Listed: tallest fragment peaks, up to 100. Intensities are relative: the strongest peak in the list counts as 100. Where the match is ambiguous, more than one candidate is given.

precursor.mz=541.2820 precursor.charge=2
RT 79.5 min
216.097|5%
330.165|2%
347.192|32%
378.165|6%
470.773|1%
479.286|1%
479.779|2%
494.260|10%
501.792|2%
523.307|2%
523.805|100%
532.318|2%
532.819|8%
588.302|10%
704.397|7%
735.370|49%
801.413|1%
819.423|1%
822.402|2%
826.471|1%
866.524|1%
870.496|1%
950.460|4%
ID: VYDPLFSQL
Assignment confidence: confident, 99%
Chemical formula: C52H76N10O15
Theoretical neutral mass: 1080.5492 Da
Mass error: +0.3 ppm
Backbone bonds with an ion: 6 of 8
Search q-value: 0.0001
From protein: SRR1-like protein (SRRD, Q9UH36)
Residues: 178-186
Organism: Homo sapiens
Precursor neutral mass: 1080.549 Da
Order taken from the database: V1-Y2, P4-L5
What each peak is:
- int(SQ), 216.097
- y3-NH3, 330.165
- y3, 347.192
- b3, 378.165
- y4, 494.260
- b5, 588.302
- y6, 704.397
- b6, 735.370
- y7-H2O, 801.413
- y7, 819.423
- b7, 822.402
- b8, 950.460

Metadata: The specimen is from Homo sapiens. The sample: extract: HLA ligand immunoaffinity purification; method: Orbitrap Fusion Lumos DDA. The peptides under study were measured in the absence of a protease digestion step. Fragmentation | CID.